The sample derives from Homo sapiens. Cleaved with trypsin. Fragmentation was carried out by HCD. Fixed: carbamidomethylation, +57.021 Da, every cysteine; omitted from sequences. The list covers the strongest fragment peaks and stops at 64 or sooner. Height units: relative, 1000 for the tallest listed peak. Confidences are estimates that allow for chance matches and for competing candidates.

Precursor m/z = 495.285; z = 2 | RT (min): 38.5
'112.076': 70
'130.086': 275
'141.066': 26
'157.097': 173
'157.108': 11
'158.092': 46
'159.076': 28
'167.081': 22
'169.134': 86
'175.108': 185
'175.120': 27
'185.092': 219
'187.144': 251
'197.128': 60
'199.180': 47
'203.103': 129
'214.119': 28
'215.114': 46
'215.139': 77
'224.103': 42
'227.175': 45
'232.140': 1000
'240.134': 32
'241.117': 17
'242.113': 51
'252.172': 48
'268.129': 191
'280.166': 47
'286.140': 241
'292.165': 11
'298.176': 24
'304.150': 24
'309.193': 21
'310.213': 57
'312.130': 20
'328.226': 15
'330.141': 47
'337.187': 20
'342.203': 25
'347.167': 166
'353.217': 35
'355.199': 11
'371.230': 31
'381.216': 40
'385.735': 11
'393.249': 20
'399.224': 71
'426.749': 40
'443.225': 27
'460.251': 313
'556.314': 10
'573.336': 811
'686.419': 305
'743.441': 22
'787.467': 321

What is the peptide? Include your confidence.
- TTTILLDGR | firm, 99%

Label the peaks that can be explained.
175.120 y1
232.140 y2
347.167 y3
460.251 y4
573.336 y5
686.419 y6
787.467 y7
203.103 b2
304.150 b3
157.108 y1-H2O
158.092 y1-NH3
215.114 y2-NH3
330.141 y3-NH3
443.225 y4-NH3
556.314 y5-NH3
185.092 b2-H2O
286.140 b3-H2O
399.224 b4-H2O
175.108 a2
187.144 internal TI-CO
197.128 internal TI-H2O
199.180 internal IL-CO
215.139 internal TI
227.175 internal IL
342.203 internal LLD

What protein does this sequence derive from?
Ras-related protein Rab-40B (RAB40B, Q12829), residues 53 to 61 (shared; other genes: 1).